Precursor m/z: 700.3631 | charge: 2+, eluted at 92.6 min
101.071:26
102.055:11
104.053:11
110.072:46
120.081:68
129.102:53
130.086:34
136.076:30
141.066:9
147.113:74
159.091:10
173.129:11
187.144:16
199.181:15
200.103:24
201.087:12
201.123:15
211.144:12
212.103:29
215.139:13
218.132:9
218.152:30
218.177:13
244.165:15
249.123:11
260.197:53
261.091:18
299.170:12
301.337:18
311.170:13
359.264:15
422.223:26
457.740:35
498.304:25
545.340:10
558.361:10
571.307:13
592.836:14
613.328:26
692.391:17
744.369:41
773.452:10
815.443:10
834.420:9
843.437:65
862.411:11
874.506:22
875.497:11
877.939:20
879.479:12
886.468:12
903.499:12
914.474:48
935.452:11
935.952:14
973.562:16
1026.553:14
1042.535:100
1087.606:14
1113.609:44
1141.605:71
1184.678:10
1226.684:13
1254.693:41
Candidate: MEIFAFFNRPK
Chance of being right: 0.80
Annotation: 147.113 (y1); 244.165 (y2); 879.479 (y7); 1026.553 (y8); 261.091 (b2); 129.102 (y1-H2O); 130.086 (y1-NH3); 102.055 (E immonium); 104.053 (M immonium); 120.081 (F immonium)

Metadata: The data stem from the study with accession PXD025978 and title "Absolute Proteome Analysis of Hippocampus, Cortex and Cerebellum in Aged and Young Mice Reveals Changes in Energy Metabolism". In terms of species, the sample is from Mus musculus. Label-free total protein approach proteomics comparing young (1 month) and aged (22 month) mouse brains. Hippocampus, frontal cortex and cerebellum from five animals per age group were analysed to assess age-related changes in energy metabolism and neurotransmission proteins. Brain regions lysed in SDS; MED FASP digestion with LysC then trypsin without cysteine alkylation; LC-MS/MS on Q Exactive HF; MaxQuant analysis with total protein approach quantification. Experimental condition: strain: C57BL/10J; extract: SDS lysate, MED FASP LysC and trypsin digest. The peptides result from digestion with trypsin. The peptide ions were fragmented by HCD; the mass spectrometer was Q Exactive HF.